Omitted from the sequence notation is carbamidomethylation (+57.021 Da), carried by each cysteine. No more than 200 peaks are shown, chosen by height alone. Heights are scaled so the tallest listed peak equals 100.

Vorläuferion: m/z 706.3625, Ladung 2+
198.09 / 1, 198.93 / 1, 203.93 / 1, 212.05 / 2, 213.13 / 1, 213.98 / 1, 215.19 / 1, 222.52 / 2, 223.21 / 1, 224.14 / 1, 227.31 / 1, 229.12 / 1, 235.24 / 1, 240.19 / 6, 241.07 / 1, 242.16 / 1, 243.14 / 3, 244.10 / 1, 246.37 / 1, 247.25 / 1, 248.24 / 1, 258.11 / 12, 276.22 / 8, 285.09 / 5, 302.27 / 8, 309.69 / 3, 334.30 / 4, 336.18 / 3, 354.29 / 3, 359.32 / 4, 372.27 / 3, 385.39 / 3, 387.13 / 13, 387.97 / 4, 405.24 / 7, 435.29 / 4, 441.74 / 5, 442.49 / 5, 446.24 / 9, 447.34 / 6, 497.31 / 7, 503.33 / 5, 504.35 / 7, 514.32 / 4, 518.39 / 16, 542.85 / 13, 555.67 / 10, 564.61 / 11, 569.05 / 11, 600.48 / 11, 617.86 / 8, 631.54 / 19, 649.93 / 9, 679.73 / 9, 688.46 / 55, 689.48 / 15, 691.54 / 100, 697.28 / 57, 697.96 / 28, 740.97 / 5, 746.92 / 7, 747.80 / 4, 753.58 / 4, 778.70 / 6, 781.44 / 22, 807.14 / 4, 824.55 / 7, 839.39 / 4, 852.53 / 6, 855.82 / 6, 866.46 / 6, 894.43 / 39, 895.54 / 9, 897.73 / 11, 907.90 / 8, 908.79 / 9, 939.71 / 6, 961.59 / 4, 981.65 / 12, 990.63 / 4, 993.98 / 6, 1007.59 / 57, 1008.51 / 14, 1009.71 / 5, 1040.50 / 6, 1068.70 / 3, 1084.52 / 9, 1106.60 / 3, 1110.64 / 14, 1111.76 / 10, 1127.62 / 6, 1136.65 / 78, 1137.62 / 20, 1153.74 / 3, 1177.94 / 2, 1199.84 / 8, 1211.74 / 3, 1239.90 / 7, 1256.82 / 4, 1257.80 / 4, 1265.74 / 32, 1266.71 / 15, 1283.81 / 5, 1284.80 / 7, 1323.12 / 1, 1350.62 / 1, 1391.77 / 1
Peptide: (+26)-SGNPNRELLEEK
Reliability: fairly confident, 85%
Alternatives: none
Monoisotopic mass: 1410.7103 Da | Cleavages seen: 7 of 11 | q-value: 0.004 | Species: Staphylococcus aureus | Stretches of unproven order: G2-N3, P4-E7
Peak identities: y2 276.22, b3 285.09, a4 354.29, y3 405.24, y4 518.39, y9^2 564.61, b10^2 569.05, y5 631.54, y11^2 649.93, precursor-H2O^2 697.28, b7 781.44, b8 894.43, b8 isotope 895.54, b9-NH3 990.63, b9 1007.59, b9 isotope 1008.51, y9-NH3 1110.64, y9-NH3 isotope 1111.76, y9 1127.62, b10 1136.65, b10 isotope 1137.62, b11 1265.74, b11 isotope 1266.71

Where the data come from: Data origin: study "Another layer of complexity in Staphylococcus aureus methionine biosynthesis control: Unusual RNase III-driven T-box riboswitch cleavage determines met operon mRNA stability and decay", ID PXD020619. Species sampled: Staphylococcus aureus subsp. aureus str. Newman. Digest: trypsin. Fragment m/z values are accurate only to about 0.5.